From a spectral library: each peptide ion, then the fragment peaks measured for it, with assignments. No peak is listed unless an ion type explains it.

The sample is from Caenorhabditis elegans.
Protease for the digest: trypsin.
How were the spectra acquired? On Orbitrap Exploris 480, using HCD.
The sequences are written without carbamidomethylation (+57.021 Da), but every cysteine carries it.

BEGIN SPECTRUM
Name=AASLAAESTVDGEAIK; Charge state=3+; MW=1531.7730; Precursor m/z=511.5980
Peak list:
(129.101, 398) [y1-H2O];
(130.085, 151) [y1-NH3];
(143.081, 561) [b2];
(147.112, 302) [y1];
(212.101, 106) [b3-H2O];
(230.112, 144) [b3];
(260.195, 114) [y2];
(272.124, 92) [internal AAE];
(272.159, 158) [internal ASL];
(302.097, 126) [internal DGE];
(325.186, 159) [b4-H2O];
(331.232, 85) [y3];
(373.134, 199) [internal DGEA];
(396.223, 134) [b5-H2O];
(414.231, 139) [b5];
(467.259, 136) [b6-H2O];
(517.294, 388) [y5];
(614.309, 128) [b7];
(632.320, 1000) [y6];
(683.329, 120) [b8-H2O];
(731.391, 411) [y7];
(832.439, 181) [y8];
(919.465, 266) [y9];
(1048.514, 95) [y10]
END SPECTRUM
Confidence in the match: 0.99

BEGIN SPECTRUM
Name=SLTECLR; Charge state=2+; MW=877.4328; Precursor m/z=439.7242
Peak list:
(133.043, 22) [imm(C(cam))];
(158.093, 22) [y1-NH3];
(173.127, 1000) [a2];
(175.118, 169) [y1];
(197.126, 29) [internal LT-H2O];
(201.122, 172) [b2];
(203.102, 37) [internal TE-CO];
(213.086, 24) [internal TE-H2O];
(215.139, 26) [internal LT];
(231.096, 24) [internal TE];
(288.202, 44) [y2];
(330.659, 26) [y5-H2O(2+)];
(339.663, 32) [y5(2+)];
(387.201, 46) [y6-H2O(2+)];
(430.715, 83) [precursor-H2O(2+)];
(448.233, 174) [y3];
(577.272, 184) [y4];
(661.301, 30) [y5-NH3];
(678.320, 947) [y5]
END SPECTRUM
Confidence in the match: 0.95

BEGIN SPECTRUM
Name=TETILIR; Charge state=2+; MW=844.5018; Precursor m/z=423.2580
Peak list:
(175.118, 170) [y1];
(203.101, 651) [a2];
(231.096, 351) [b2];
(288.202, 104) [y2];
(314.134, 54) [b3-H2O];
(332.145, 50) [b3];
(384.259, 36) [y3-NH3];
(401.285, 294) [y3];
(514.367, 217) [y4];
(615.415, 1000) [y5];
(726.444, 71) [y6-H2O];
(744.460, 81) [y6]
END SPECTRUM
Confidence in the match: 0.99

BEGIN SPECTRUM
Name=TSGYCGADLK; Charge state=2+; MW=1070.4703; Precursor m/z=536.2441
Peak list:
(129.102, 333) [y1-H2O];
(130.085, 129) [y1-NH3];
(133.042, 88) [imm(C(cam))];
(136.075, 441) [imm(Y)];
(145.060, 89) [internal SG];
(147.112, 262) [y1];
(161.091, 900) [a2];
(171.076, 141) [b2-H2O];
(189.086, 483) [b2];
(193.097, 191) [internal GY-CO];
(221.091, 65) [internal GY];
(228.097, 325) [b3-H2O];
(244.092, 43) [internal GAD];
(246.106, 97) [b3];
(260.195, 446) [y2];
(332.159, 58) [y6(2+)];
(375.224, 91) [y3];
(381.119, 48) [internal GYC];
(404.121, 243) [internal CGAD];
(413.689, 62) [y7(2+)];
(446.255, 49) [y4];
(485.717, 86) [y9(2+)];
(503.277, 368) [y5];
(645.302, 42) [y6-H2O];
(646.287, 56) [y6-NH3];
(663.310, 727) [y6];
(826.374, 247) [y7];
(883.393, 1000) [y8];
(952.424, 63) [y9-H2O];
(970.421, 245) [y9]
END SPECTRUM
Confidence in the match: 0.99